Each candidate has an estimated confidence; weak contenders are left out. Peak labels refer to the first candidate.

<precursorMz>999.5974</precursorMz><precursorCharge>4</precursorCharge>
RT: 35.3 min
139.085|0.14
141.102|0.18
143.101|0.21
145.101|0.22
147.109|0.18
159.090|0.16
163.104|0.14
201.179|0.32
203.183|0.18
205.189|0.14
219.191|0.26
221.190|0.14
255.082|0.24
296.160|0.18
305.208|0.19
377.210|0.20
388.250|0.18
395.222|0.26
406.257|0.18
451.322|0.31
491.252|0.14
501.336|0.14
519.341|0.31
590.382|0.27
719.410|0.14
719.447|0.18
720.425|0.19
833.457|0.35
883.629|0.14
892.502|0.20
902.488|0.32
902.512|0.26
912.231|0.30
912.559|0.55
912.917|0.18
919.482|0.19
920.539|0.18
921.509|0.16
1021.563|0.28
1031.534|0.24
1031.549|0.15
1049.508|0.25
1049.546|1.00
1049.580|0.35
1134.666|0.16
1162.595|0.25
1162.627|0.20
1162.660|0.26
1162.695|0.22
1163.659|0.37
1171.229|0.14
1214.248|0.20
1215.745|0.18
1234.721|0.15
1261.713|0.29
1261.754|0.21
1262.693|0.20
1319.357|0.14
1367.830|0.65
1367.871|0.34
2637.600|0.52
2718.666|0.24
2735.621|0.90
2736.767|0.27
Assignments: b1 = 406.257, y1 = 451.322, b2-H2O = 501.336, b2 = 519.341, b3 = 590.382, b4 = 719.410, b5 = 833.457, y2 = 883.629, b6-H2O = 902.488, y19³⁺ = 912.231, y19³⁺ 13C = 912.559, b7-H2O = 1031.534, b7 = 1049.546, b8 = 1162.627, y16²⁺ = 1214.248, b9 = 1261.713, y17-H2O²⁺ = 1261.754, y19²⁺ = 1367.830, y18 = 2637.600
Sequence: (itraq8)-TLAENSELVPPLSPGQEIIRPIENPIK(itraq8)K(itraq8) (probable)
Formula: C159[13C]21H304N45[15N]3O52
Precursor error: +9.3 ppm
Explained intensity: 39%
Bonds covered: 12 of 27
Stretches of unproven order: S6-E7, P11-L12, S13-I26

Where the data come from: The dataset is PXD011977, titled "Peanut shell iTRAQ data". The biological material was derived from Arachis hypogaea. Sample conditions: run type: fraction series; material: shell; extract: high-pH reversed-phase peptide fraction; itraq channels: mixed treatment conditions. Enzyme used for proteolysis: trypsin. Mass spectrometer: TripleTOF 5600.